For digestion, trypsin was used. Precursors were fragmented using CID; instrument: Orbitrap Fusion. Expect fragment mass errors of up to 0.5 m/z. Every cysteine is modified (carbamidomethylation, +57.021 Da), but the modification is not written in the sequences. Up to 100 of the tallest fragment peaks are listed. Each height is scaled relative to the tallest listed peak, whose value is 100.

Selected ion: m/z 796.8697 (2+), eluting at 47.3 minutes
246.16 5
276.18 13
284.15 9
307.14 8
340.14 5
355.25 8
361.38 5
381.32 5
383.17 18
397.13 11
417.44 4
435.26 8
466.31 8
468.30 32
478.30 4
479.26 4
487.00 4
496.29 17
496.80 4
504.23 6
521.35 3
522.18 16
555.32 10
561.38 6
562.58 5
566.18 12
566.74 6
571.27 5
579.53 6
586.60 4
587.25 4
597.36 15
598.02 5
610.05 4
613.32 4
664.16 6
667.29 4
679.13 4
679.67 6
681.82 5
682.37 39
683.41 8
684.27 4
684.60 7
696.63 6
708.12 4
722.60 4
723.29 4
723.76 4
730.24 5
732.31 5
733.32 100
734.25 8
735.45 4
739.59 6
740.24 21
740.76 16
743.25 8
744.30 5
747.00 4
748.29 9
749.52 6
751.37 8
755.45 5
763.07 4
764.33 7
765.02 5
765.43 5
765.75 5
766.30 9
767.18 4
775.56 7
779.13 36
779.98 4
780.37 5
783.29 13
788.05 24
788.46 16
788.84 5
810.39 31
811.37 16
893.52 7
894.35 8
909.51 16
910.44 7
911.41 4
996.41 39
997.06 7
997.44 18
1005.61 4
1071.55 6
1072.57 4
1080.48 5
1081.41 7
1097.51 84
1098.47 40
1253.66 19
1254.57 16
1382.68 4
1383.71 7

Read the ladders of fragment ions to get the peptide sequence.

Precursor (2+) at m/z 796.8697: neutral mass 1591.725 Da.

Series: y; read from: C-terminus; start: water plus a proton (19.018):
y2 307.14: +288.12 = a gap that fits C(+57.02) + K/Q (order open)
y3 435.26: +128.12 = K/Q
y4 522.18: +86.92 = S
y5 682.37: +160.19 = C(+57.02)
y6 810.39: +128.02 = K/Q
y7 909.51: +99.12 = V
y8 996.41: +86.90 = S
y9 1097.51: +101.10 = T
y? 1253.66: +156.15 = a gap that fits R, or G + V (order open)
y? 1382.68: +129.02 = E
Beyond the last y ion, up to the whole peptide (MH+): 210.05 = a gap that fits L/I + P (order open)

In the b series, reading runs from the N-terminus and begins at a proton (1.007):
b? 340.14: +339.13 = an unread stretch
b? 397.13: +56.99 = G
b? 496.29: +99.16 = V
b? 597.36: +101.07 = T
b? 783.29: +185.93 = a gap that fits W, or A + D, or E + G, or S + V (order open)
b? 1071.55: +288.26 = a gap that fits C(+57.02) + K/Q (order open)

What the steps support is [gap 210.05]EGVTSV(K/Q)CS(K/Q)[gap 288.12]; they leave the rest open.

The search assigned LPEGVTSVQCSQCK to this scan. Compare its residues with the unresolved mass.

The gap of 210.05 is LP, calculated 210.137.
The gap of 288.12 is C[Carbamidomethyl]K, calculated 288.126.
The whole peptide comes to 1591.733 Da, against 1591.725 measured.

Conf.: 0.99
Marked peaks:
307.14,y(2)
435.26,y(3)
522.18,y(4)
682.37,y(5)
810.39,y(6)
909.51,y(7)
996.41,y(8)
1097.51,y(9)
1253.66,y(11)
1382.68,y(12)
740.24,y(13) 2+
340.14,b(3)
397.13,b(4)
496.29,b(5)
597.36,b(6)
783.29,b(8)
1071.55,b(10)
504.23,y(4)-H2O
1080.48,y(9)-NH3
478.30,b(5)-H2O
893.52,b(9)-H2O
468.30,a(5)
788.05,p-H2O 2+
683.41,y(5) isotope
811.37,y(6) isotope
910.44,y(7) isotope
1072.57,b(10) isotope
1098.47,y(9) isotope
1254.57,y(11) isotope